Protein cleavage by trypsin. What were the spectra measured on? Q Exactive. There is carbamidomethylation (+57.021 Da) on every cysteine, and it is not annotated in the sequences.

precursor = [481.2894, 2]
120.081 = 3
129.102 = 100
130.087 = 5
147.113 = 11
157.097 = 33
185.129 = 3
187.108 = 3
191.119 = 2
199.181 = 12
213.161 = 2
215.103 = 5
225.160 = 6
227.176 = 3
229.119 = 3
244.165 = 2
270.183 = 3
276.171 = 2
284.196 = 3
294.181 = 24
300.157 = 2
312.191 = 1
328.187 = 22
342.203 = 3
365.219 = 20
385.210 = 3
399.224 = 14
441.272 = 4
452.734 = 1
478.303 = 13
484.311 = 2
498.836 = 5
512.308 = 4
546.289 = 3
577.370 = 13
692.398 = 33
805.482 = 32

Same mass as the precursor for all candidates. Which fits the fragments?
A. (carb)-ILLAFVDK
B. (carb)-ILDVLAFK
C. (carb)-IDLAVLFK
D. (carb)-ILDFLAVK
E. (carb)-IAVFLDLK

B - (carb)-ILDVLAFK. The b and y ions that match come to 5 for A, 10 for B, 6 for C, 7 for D and 3 for E.

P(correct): 90%
Fragment annotation: a1 129.102; y6 692.398; b1 157.097; y7 805.482; y2 294.181; internal-LDV 328.187; y3 365.219; internal-DVLA 399.224; y4 478.303; y5 577.370; y1 147.113; internal-DV 215.103; y1-NH3 130.087; internal-LDVL 441.272; b3 385.210; imm(F) 120.081; b2 270.183; internal-VLA 284.196; internal-LD 229.119; internal-DV-CO 187.108; internal-LA 185.129; internal-VL 213.161; y2-H2O 276.171